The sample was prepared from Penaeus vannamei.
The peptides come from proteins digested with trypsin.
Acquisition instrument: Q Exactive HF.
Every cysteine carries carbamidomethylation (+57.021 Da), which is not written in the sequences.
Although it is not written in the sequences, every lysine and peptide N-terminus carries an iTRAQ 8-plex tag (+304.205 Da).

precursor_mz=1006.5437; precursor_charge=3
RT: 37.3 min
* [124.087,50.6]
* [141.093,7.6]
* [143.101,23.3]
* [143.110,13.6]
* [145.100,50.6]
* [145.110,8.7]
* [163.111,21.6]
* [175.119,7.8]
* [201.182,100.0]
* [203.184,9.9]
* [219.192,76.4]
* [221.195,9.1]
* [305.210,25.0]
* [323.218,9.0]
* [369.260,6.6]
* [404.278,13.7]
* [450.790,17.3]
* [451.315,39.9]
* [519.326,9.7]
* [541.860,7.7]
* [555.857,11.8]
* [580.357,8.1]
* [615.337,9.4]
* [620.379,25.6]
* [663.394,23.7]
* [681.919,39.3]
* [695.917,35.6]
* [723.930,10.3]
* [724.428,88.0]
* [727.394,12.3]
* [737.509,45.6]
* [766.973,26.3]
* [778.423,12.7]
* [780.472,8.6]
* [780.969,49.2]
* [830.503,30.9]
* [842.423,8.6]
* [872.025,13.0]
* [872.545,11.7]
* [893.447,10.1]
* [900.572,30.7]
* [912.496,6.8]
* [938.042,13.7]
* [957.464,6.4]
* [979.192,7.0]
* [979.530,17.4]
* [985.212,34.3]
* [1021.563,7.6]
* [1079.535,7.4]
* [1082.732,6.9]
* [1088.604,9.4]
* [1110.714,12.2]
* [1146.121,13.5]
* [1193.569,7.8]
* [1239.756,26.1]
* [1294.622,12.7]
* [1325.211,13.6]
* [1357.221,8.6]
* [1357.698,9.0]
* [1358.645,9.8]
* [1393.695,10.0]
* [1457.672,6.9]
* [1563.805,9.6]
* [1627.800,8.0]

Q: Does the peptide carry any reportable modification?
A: Yes. Modification entry: oxidation on M15.

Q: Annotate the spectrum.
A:
m/z 451.315: y1
m/z 580.357: y2
m/z 727.394: y3
m/z 842.423: y4
m/z 957.464: y5
m/z 737.509: b1
m/z 369.260: b1 2+
m/z 900.572: b2
m/z 450.790: b2 2+
m/z 1110.714: b4
m/z 555.857: b4 2+
m/z 1239.756: b5
m/z 620.379: b5 2+
m/z 830.503: b9 2+
m/z 938.042: b11 2+
m/z 1088.604: b13 2+
m/z 1146.121: b14 2+
m/z 663.394: y3-CH4SO
m/z 778.423: y4-CH4SO
m/z 893.447: y5-CH4SO
m/z 1079.535: y6-CH4SO
m/z 1193.569: y7-CH4SO
m/z 1294.622: y8-CH4SO
m/z 872.025: b10-H2O 2+
m/z 985.212: parent-CH4SO 3+
m/z 305.210: cleaved tag

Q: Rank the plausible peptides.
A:
1. KYPIEHGIITNWDDM[+15.9949]EK, probability 0.99

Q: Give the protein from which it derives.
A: Cardiac muscle actin (C7M84_001131, A0A3R7N8I3), residues 424 to 440; it is shared, with other genes numbering 94.

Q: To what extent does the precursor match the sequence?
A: Compared with the calculated m/z (1006.5438), the error amounts to -0.1 ppm.

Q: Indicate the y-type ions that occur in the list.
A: y1, y2, y3, y4 and y5.